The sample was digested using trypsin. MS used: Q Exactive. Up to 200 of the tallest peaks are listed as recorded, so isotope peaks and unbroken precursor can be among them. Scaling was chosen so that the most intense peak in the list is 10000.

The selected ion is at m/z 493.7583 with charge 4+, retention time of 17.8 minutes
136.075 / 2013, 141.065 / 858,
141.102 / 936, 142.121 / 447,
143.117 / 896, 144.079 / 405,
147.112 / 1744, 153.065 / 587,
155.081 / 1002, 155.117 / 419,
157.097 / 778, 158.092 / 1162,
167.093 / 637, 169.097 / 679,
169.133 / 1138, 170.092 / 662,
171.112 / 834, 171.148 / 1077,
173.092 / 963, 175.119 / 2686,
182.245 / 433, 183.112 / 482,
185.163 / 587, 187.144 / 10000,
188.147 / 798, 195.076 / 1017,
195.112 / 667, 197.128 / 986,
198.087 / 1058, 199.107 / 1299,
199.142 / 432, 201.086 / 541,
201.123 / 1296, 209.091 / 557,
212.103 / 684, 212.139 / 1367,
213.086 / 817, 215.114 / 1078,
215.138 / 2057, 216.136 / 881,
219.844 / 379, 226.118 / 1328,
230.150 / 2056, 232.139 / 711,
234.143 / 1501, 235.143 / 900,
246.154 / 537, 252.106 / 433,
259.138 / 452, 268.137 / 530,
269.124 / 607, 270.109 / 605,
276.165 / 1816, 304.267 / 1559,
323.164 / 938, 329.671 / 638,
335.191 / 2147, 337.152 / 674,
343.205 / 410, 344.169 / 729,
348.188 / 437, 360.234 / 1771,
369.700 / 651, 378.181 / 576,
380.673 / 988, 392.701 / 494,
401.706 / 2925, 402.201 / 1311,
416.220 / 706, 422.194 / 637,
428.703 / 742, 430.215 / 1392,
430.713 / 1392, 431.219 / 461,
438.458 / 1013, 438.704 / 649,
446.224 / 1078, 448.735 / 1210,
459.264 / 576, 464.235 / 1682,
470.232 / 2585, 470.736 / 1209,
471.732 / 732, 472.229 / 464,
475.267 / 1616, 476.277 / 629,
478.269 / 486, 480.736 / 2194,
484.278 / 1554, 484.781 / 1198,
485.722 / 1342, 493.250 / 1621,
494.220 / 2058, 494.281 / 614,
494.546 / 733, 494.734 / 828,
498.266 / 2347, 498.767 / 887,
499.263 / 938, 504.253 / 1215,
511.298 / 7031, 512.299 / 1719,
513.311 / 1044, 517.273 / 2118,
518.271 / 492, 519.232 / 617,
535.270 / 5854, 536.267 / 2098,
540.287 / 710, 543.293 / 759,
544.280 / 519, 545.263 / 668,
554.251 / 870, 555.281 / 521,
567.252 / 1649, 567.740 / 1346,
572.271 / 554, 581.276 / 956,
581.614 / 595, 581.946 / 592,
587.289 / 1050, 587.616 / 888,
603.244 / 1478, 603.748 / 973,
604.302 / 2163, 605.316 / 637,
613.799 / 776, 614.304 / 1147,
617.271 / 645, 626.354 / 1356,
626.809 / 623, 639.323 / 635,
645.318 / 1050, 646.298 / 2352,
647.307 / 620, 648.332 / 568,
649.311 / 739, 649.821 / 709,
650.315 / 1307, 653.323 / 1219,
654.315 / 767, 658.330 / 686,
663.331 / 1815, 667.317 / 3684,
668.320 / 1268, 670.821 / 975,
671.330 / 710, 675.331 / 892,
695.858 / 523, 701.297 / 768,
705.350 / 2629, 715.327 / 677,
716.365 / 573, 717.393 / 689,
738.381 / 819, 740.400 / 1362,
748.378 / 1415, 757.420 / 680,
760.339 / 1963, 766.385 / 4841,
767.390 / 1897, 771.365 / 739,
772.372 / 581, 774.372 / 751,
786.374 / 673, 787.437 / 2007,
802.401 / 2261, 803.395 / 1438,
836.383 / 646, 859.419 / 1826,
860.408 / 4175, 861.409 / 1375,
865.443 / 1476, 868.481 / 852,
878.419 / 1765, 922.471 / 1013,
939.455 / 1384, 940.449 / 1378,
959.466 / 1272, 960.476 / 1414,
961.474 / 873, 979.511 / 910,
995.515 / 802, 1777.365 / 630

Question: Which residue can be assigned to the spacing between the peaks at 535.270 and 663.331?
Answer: The gap comes to 128.061. The residue that fits is glutamine (Q), residue mass 128.059.

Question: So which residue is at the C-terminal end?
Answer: K, that is, lysine.

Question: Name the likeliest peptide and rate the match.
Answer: TKPPHTAYVVGGTQAETSK - 0.99

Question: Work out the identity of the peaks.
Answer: y(5) (535.270), y(9)-H2O (860.408), int. PPHTAY (667.317), y(6)-NH3 (646.298), b(9)++ (498.266), y(10)-NH3++ (480.736), y(3) (335.191), b(2) (230.150), imm(Y) (136.075), y(6) (663.331), y(9) (878.419), y(1) (147.112), y(4) (464.235), y(2) (234.143), y(10)-H2O isotope (960.476), y(9)-H2O++ (430.713), y(9)-H2O isotope (861.409), b(2)-H2O (212.139), y(8)-H2O++ (402.201), y(10)-H2O (959.466), int. PPHTAY isotope (668.320), int. PPHTA (504.253), b(8)++ (448.735), y(4)-H2O (446.224), y(6)-H2O (645.318), y(6)-H2O++ (323.164), b(9)++ isotope (498.767), y(2)-H2O (216.136), y(10)-H2O 2nd isotope (961.474), b(9) (995.515), y(6)-NH3 isotope (647.307), b(7)-NH3 (716.365), y(5)++ (268.137), b(5)-NH3 (544.280), y(5)-H2O++ (259.138)

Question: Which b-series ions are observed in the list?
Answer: b2, b8 and b9.